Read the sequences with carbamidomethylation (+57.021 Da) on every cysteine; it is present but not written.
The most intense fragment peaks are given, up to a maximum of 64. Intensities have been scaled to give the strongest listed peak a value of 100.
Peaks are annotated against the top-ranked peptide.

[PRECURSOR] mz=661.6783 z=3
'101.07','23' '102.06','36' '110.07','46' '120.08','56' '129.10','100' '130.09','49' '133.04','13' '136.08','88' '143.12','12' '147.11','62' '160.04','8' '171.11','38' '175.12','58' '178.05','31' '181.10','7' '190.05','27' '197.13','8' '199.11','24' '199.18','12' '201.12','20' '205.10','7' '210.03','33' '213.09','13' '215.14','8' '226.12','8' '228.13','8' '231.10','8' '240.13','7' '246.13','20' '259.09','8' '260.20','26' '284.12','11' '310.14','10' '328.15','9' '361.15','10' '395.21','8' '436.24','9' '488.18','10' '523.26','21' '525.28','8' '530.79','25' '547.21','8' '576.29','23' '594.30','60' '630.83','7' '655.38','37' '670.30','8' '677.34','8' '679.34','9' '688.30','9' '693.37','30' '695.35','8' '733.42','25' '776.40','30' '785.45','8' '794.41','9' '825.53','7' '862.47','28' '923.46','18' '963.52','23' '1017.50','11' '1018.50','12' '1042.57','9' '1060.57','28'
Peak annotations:
mz,ion
147.11,y1
260.20,y2
733.42,y6
862.47,y7
963.52,y8
1060.57,y9
530.79,y9(2+)
171.11,b2
436.24,b4
523.26,b5
594.30,b6
693.37,b7
794.41,b8
923.46,b9
129.10,y1-18
130.09,y1-17
1042.57,y9-18
576.29,b6-18
776.40,b8-18
143.12,a2
181.10,int(PT-18)
199.11,int(PT)
201.12,int(VT)
213.09,int(TE-18)
231.10,int(TE)
328.15,int(TEP)
361.15,int(CSL)
395.21,int(HSAV)
488.18,int(PTEC)
688.30,int(PTECSL)
101.07,Imm-Q
102.06,Imm-E
110.07,Imm-H
133.04,Imm-C(cam)
Suggested sequence: VAQHSAVTEPTECSLLLK [confident]
Monoisotopic mass: 1982.0143 Da
Precursor mass error: -0.6 ppm
Cleavages seen: 12 of 17
Species: Homo sapiens
Measured neutral mass: 1982.013 Da

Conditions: This sample is of Homo sapiens origin. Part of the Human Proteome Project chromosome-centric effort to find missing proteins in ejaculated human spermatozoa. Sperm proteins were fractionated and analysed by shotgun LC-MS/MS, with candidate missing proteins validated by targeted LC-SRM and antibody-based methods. Recorded for this sample: material: ejaculated spermatozoa. The proteins had been digested by trypsin. Fragmentation = HCD.